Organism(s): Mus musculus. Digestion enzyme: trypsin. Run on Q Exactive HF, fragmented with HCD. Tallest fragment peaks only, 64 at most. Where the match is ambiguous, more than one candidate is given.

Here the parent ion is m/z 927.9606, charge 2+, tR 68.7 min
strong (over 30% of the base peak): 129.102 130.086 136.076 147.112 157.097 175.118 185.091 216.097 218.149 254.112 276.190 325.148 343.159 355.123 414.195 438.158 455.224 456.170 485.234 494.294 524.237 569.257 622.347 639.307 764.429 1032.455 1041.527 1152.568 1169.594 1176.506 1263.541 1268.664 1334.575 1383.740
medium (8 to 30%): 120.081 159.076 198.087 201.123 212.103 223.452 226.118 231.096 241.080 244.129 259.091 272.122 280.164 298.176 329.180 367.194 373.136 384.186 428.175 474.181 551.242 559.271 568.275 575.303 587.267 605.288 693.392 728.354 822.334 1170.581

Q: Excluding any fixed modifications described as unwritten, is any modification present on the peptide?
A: No, there is none to report.

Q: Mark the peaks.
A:
m/z 147.112: y1
m/z 218.149: y2
m/z 494.294: y4
m/z 622.347: y5
m/z 693.392: y6
m/z 764.429: y7
m/z 1041.527: y9
m/z 1169.594: y10
m/z 1268.664: y11
m/z 259.091: b2
m/z 373.136: b3
m/z 474.181: b4
m/z 587.267: b5
m/z 129.102: y1-H2O
m/z 130.086: y1-NH3
m/z 201.123: y2-NH3
m/z 1152.568: y10-NH3
m/z 241.080: b2-H2O
m/z 355.123: b3-H2O
m/z 456.170: b4-H2O
m/z 569.257: b5-H2O
m/z 231.096: a2
m/z 559.271: a5
m/z 329.180: internal-NTL
m/z 136.076: imm. Y

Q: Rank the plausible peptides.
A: EENTLVQNYAAQYIAK 0.99

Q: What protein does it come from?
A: B-TFIID TATA-box binding protein associated factor 1 (Btaf1, E9QAE3), residues 887 to 902.

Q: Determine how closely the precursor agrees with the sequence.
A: That is an error of -5.0 ppm, since the calculated m/z is 927.9652.